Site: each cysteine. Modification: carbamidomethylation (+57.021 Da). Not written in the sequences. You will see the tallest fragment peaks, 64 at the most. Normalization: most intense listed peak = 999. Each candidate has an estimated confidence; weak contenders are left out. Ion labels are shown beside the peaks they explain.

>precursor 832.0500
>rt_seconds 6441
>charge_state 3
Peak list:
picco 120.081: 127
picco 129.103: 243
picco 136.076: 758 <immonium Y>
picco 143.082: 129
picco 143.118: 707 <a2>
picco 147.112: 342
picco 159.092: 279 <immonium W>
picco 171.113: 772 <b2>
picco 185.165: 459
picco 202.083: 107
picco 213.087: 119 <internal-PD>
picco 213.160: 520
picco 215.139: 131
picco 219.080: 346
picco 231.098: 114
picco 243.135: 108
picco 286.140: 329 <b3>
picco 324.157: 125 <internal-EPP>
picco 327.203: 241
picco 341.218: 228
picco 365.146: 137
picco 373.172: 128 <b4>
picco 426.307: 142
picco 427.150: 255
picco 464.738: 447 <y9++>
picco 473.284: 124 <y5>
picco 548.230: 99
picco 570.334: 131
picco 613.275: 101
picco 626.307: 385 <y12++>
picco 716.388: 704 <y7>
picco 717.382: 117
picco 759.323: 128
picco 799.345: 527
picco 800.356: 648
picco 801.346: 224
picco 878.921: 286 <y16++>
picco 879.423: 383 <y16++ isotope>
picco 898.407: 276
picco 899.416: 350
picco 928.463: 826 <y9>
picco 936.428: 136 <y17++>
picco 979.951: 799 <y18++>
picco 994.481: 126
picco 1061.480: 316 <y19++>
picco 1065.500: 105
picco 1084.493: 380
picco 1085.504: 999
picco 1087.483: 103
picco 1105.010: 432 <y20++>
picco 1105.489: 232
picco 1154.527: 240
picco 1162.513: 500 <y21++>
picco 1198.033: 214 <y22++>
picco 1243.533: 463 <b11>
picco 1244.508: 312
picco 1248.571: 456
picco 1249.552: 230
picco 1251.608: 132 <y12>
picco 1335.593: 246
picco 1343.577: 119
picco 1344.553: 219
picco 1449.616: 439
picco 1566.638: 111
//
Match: VADSYSN(deam)GYREPPEPDGWAGGLR
Assignment confidence: confident
Modifications: deamidation on N7 | Monoisotopic mass: 2493.1197 Da | Error: +3.4 ppm | Share of listed intensity explained: 47% | Protein: OTU domain-containing protein 7B (OTUD7B, Q6GQQ9) | Protein's organism: Homo sapiens

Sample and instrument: Species sampled: Homo sapiens. The sample: material: cell line. The proteins underwent trypsin digestion. The peptide ions were fragmented by HCD.